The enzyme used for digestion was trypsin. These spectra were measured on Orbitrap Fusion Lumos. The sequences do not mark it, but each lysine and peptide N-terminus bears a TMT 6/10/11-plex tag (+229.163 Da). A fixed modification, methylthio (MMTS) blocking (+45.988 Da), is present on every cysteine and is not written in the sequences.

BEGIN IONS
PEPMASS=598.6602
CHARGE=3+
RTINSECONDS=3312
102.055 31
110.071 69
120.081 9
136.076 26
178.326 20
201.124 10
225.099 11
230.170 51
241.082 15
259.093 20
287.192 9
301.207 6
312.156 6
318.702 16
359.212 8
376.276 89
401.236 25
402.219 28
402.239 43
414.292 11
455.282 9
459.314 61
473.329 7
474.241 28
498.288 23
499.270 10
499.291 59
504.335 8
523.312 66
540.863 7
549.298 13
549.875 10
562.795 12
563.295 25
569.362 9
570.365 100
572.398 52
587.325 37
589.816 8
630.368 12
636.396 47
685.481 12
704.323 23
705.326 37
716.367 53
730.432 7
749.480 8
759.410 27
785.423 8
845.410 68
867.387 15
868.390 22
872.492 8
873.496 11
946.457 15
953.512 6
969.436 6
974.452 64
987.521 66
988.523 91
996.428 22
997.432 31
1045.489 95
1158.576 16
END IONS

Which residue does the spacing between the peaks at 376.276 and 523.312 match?
The step is 147.036; methionine (M) with oxidation has residue mass 147.035 and matches it.

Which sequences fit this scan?
EN[+0.9840]LEEEAIIM[+15.9949]K
How sure: almost certain

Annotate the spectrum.
102.06 E immonium; 230.17 cleaved tag; 318.70 y3++; 359.21 b1; 376.28 y1; 459.31 y2-CH4SO; 474.24 b2; 523.31 y2; 572.40 y3-CH4SO; 587.33 b3; 636.40 y3; 685.48 y4-CH4SO; 716.37 b4; 749.48 y4; 845.41 b5; 946.46 a6; 974.45 b6; 1045.49 b7; 1158.58 b8

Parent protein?
NADH dehydrogenase [ubiquinone] 1 alpha subcomplex subunit 13 (Ndufa13, Q9ERS2), residues 89 to 99.